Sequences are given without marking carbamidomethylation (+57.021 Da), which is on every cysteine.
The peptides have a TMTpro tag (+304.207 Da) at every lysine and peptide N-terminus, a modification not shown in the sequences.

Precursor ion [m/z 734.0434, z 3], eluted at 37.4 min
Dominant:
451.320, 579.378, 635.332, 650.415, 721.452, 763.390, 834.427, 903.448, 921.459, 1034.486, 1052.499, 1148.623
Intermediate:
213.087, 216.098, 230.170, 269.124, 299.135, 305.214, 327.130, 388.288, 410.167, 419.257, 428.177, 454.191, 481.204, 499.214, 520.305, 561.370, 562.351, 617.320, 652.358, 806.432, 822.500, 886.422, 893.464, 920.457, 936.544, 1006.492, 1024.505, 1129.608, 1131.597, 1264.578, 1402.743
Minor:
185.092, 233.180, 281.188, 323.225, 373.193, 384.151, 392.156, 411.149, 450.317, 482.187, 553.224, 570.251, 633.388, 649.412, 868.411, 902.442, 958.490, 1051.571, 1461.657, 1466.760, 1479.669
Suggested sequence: NTDQASMPDNTAAQK, probability 99%
Modified residues: only the fixed ones
Formula: C78[13C]14H152N22[15N]4O33S
Intensity explained: 86%
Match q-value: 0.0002
Neutral mass: 2199.108 Da
Order taken from the database: none
Identified fragments:
185.092 int PD-CO
213.087 int PD
216.098 int NT
305.214 tag ion
327.130 int PDN
419.257 b1+
428.177 int PDNT
451.320 y1+
499.214 int PDNTA
520.305 b2+
561.370 y2-H2O+
562.351 y2-NH3+
570.251 int PDNTAA
579.378 y2+
617.320 b3-H2O+
633.388 y3-NH3+
635.332 b3+
650.415 y3+
721.452 y4+
763.390 b4+
806.432 a5+
822.500 y5+
834.427 b5+
893.464 a6+
903.448 b6-H2O+
921.459 b6+
936.544 y6+
1024.505 a7+
1034.486 b7-H2O+
1051.571 y7+
1052.499 b7+
1131.597 y8-NH3+
1148.623 y8+
1264.578 b9+
1461.657 b11-H2O+
1479.669 b11+

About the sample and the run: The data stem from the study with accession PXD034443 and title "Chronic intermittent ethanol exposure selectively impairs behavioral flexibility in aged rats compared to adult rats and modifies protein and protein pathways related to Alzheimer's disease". Sample origin: Rattus norvegicus. Sample details: material: hippocampus; time: aged (70 weeks old at start); tmt mix: ethanol gavage and water gavage rats; fraction: 17. The digestion used trypsin. Acquisition was done on Q Exactive HF.